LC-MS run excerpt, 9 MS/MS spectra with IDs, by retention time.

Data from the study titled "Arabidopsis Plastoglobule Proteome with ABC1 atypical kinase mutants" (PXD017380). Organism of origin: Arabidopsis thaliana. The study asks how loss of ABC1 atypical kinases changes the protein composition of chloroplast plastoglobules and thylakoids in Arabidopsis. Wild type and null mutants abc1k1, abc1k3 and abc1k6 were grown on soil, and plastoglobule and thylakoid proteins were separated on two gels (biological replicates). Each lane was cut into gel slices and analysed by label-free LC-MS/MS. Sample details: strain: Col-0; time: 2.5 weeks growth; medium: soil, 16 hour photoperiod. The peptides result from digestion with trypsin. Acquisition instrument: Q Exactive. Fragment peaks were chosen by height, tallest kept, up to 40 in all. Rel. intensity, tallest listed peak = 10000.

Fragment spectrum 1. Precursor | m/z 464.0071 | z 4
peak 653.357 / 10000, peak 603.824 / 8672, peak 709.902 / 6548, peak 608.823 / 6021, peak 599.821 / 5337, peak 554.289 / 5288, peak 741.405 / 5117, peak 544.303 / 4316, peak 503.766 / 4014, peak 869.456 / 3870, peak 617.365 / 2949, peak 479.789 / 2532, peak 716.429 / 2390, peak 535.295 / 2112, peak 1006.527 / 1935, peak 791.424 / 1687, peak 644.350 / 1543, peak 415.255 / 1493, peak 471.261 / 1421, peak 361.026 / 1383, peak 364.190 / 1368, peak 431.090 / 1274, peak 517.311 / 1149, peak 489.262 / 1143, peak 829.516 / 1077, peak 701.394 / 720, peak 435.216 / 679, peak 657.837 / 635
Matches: {"IASYLVVTHQHSTIQR": 0.99}
Calculated monoisotopic mass: 1851.9955 Da
Explained intensity: 61%
Measured neutral mass: 1851.999 Da
Annotation:
364.190 SYL internal
435.216 b4
503.766 y8^2
517.311 y4
554.289 y9^2
603.824 y10^2
644.350 y11-18^2
653.357 y11^2
701.394 y12-17^2
709.902 y12^2
741.405 y6
791.424 y13^2
869.456 y7
1006.527 y8

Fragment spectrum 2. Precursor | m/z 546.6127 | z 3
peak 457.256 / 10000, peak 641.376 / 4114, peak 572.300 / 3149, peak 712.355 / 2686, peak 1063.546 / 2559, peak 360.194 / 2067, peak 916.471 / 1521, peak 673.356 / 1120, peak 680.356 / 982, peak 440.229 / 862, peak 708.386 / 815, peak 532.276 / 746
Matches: {"TLM(ox)NVFDKTPNVDK": 0.90}
Calculated monoisotopic mass: 1636.8131 Da
Explained intensity: 42%
Measured neutral mass: 1636.816 Da
Annotation:
532.276 y9^2
572.300 y5
673.356 y6
680.356 y12-64^2
712.355 y12^2
916.471 y8
1063.546 y9

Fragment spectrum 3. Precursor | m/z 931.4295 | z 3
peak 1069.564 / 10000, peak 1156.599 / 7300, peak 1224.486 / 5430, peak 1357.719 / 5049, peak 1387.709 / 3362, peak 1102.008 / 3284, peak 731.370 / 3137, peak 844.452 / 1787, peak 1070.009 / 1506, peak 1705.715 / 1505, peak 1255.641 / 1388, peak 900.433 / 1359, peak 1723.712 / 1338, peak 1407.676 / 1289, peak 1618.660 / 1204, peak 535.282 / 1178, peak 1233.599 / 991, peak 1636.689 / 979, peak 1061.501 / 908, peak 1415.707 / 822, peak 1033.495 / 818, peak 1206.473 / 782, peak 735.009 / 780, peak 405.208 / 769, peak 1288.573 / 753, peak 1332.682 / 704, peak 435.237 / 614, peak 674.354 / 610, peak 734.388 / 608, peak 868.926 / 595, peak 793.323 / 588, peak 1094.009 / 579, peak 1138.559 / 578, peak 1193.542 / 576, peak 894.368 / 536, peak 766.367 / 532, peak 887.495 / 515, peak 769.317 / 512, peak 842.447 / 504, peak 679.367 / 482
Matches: {"FHYTEDTTNDPDTVSPQIGTEATPR": 0.90}
Calculated monoisotopic mass: 2791.2573 Da
Explained intensity: 56%
Measured neutral mass: 2791.267 Da
Annotation:
535.282 y10^2
674.354 y6
731.370 y7
769.317 b13^2
793.323 b6
844.452 y8
894.368 b7
1069.564 y10
1156.599 y11
1206.473 b10-18
1224.486 b10
1618.660 b14-18
1636.689 b14
1705.715 b15-18
1723.712 b15

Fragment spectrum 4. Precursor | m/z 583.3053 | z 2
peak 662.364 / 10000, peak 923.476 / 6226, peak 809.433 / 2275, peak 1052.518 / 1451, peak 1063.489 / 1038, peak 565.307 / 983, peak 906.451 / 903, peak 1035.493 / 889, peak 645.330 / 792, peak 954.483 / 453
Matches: {"LENFPYLNR": 0.99}
Calculated monoisotopic mass: 1164.5928 Da
Explained intensity: 94%
Measured neutral mass: 1164.596 Da
Annotation:
565.307 y4
645.330 y5-17
662.364 y5
809.433 y6
906.451 y7-17
923.476 y7
1035.493 y8-17
1052.518 y8

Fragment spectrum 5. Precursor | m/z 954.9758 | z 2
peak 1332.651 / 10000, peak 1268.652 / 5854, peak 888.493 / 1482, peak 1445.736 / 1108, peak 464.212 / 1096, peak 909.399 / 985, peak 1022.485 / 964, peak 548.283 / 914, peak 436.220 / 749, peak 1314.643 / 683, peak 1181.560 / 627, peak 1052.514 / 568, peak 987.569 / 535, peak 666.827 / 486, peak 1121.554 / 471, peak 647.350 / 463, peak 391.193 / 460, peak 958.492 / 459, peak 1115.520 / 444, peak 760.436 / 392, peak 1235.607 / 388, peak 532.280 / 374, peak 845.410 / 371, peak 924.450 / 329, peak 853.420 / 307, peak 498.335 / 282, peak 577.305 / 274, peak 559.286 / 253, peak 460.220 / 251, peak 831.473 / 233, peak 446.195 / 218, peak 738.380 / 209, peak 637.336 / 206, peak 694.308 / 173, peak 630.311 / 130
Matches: {"SVNYLPNVLSQM(ox)EAEAK": 0.90}
Calculated monoisotopic mass: 1907.9299 Da
Explained intensity: 74%
Measured neutral mass: 1907.937 Da
Annotation:
436.220 a4
464.212 b4
559.286 b5-18
577.305 b5
630.311 y6-64
666.827 y12^2
694.308 y6
853.420 y15-17^2
909.399 y8
958.492 y9-64
1022.485 y9
1121.554 y10
1235.607 y11
1268.652 y12-64
1314.643 y12-18
1332.651 y12
1445.736 y13

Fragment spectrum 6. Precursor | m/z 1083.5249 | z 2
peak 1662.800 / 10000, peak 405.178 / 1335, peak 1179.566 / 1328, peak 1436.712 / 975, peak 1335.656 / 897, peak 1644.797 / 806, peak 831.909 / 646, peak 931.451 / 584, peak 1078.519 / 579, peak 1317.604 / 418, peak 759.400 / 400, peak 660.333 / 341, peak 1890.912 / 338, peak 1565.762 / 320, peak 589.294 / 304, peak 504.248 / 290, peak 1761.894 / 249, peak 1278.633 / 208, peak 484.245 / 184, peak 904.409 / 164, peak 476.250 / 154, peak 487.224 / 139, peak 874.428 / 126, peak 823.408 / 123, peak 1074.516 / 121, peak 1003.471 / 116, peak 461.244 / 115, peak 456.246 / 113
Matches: {"FQEVPETGVTFGDVAGADQAK": 0.98}
Calculated monoisotopic mass: 2165.0277 Da
Explained intensity: 94%
Measured neutral mass: 2165.035 Da
Annotation:
405.178 b3
476.250 a4
484.245 PETGV internal
487.224 b4-17
504.248 b4
589.294 y6
660.333 y7
759.400 y8
831.909 y17^2
874.428 y9
931.451 y10
1074.516 precursor-18^2
1078.519 y11
1179.566 y12
1278.633 y13
1335.656 y14
1436.712 y15
1565.762 y16
1644.797 y17-18
1662.800 y17
1890.912 y19

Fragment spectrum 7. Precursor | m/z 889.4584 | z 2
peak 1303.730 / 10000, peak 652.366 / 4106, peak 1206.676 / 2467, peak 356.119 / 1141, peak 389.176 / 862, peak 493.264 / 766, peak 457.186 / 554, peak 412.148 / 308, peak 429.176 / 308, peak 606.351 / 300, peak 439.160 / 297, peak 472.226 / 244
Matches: {"EPM(ox)TPPYNILITGSTK": 0.90}
Calculated monoisotopic mass: 1776.8968 Da
Explained intensity: 83%
Measured neutral mass: 1776.902 Da
Annotation:
493.264 y5
606.351 y6
652.366 y12^2
1206.676 y11
1303.730 y12

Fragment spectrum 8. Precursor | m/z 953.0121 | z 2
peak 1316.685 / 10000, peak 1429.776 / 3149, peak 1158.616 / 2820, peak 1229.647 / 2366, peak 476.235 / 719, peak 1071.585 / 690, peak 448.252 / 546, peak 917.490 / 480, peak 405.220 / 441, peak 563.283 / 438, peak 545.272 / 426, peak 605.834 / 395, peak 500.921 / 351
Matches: {"GYLAAISASSYSFVSLLR": 0.90}
Calculated monoisotopic mass: 1904.0044 Da
Explained intensity: 85%
Measured neutral mass: 1904.010 Da
Annotation:
405.220 b4
1071.585 y9
1158.616 y10
1229.647 y11
1316.685 y12
1429.776 y13

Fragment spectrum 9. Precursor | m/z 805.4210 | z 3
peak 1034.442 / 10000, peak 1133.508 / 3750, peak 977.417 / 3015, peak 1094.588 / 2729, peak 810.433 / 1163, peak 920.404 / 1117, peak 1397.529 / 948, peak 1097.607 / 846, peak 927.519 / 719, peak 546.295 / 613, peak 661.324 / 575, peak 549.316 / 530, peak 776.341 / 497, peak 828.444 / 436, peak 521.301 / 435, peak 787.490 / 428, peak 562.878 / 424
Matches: {"TAALLEASAVLGAIVGGGSDDEIER": 0.90}
Calculated monoisotopic mass: 2413.2336 Da
Explained intensity: 81%
Measured neutral mass: 2413.241 Da
Annotation:
546.295 y4
661.324 y5
776.341 y6
810.433 b9-18
828.444 b9
920.404 y8
927.519 b10
977.417 y9
1034.442 y10
1097.607 b12
1133.508 y11